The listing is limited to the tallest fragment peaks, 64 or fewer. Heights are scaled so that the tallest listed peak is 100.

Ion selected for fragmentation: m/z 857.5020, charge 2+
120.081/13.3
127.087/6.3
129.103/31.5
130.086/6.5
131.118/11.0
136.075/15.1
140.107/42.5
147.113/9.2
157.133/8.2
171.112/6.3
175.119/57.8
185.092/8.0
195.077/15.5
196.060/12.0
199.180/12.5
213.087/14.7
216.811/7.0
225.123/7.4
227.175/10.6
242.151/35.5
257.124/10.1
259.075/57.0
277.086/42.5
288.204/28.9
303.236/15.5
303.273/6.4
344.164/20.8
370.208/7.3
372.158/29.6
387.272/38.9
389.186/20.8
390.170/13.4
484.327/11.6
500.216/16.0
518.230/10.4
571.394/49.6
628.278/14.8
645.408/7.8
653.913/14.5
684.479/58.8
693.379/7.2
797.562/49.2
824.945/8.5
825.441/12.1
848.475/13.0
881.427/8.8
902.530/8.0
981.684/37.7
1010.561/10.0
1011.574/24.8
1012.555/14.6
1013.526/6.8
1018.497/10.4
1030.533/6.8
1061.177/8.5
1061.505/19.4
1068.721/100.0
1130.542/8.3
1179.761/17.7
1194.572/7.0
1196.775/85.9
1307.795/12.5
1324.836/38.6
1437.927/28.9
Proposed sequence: EM[+15.9949]LQQSK[+56.0262]ILK[+56.0262]VIR
Confidence: highly likely, 90%
Mods: oxidation on M2, propionylation on K7 and propionylation on K10
Elemental formula: C76H136N20O22S
Intensity explained: 66%
Backbone bonds with an ion: 11 of 12
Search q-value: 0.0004
Precursor neutral mass: 1712.989 Da
Explained peaks:
mz,ion
175.119,y1 +R
288.204,y2 +I
387.272,y3 +V
571.394,y4 +K[+56.0262]
684.479,y5 +L
797.562,y6 +I
981.684,y7 +K[+56.0262]
1068.721,y8 +S
1196.775,y9 +Q
1324.836,y10 +Q
1437.927,y11 +L
277.086,b2 +EM[+15.9949]
390.170,b3 +L
518.230,b4 +Q
1030.533,b8
653.913,y10-H2O^2
213.087,b2-CH4SO
259.075,b2-H2O
372.158,b3-H2O
500.216,b4-H2O
628.278,b5-H2O
199.180,internal IL-CO
227.175,internal IL
242.151,internal LQ
257.124,internal QQ
370.208,internal LQQ
389.186,internal M[+15.9949]LQ

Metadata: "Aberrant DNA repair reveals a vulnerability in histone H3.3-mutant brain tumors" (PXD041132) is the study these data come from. The biological source of the sample is Homo sapiens. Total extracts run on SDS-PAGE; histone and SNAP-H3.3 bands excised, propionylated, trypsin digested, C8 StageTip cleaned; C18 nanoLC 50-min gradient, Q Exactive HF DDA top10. Sample conditions: strain: U2OS; material: cells (histone gel bands from total extract). Proteins were subjected to digestion with trypsin. Fragmentation was carried out by HCD, with Q Exactive HF as the instrument.